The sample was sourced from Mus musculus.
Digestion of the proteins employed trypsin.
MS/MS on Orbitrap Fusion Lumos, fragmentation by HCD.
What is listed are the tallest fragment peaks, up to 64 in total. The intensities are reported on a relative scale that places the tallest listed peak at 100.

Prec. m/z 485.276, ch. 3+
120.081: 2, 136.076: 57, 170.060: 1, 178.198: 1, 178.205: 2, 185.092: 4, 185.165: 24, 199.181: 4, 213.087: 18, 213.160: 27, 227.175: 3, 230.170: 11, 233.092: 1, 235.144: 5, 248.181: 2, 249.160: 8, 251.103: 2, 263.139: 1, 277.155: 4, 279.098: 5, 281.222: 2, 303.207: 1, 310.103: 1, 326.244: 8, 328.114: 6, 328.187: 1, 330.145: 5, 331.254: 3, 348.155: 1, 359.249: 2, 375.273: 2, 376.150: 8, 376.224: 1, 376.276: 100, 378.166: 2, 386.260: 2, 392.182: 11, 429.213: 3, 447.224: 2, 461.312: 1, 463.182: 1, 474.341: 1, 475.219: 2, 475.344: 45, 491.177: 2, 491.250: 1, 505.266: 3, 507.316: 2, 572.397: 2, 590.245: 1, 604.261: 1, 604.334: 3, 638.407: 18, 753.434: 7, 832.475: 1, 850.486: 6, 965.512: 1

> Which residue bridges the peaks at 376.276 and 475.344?
The two peaks differ by 99.068; this matches valine (V), residue mass 99.068.

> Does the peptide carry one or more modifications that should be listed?
Yes, it has a TMT 6/10/11-plex tag on K10.

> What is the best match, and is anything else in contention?
1. VLLYDPDYVK[TMT6plex]: 99%

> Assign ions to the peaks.
376.276 (y1), 136.076 (Imm-Y), 475.344 (y2), 213.160 (b2), 185.165 (a2), 213.087 (internal-DP), 638.407 (y3), 392.182 (internal-LYD), 230.170 (tag ion), 326.244 (b3), 249.160 (internal-LY-28), 376.150 (internal-YDP), 753.434 (y4), 328.114 (internal-DPD), 850.486 (y5), 279.098 (internal-YD), 235.144 (internal-YV-28), 185.092 (internal-DP-28), 277.155 (internal-LY), 199.181 (internal-LL-28), 604.334 (b5), 227.175 (internal-LL), 505.266 (internal-LLYD), 251.103 (internal-YD-28), 475.219 (internal-PDYV), 491.177 (internal-YDPD), 359.249 (y1-17), 378.166 (internal-DYV), 965.512 (y6), 832.475 (y5-18), 263.139 (internal-YV)

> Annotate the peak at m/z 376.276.
Ion: y1. m/z: 376.276. Corresponds to the last residue (K), charge 1+.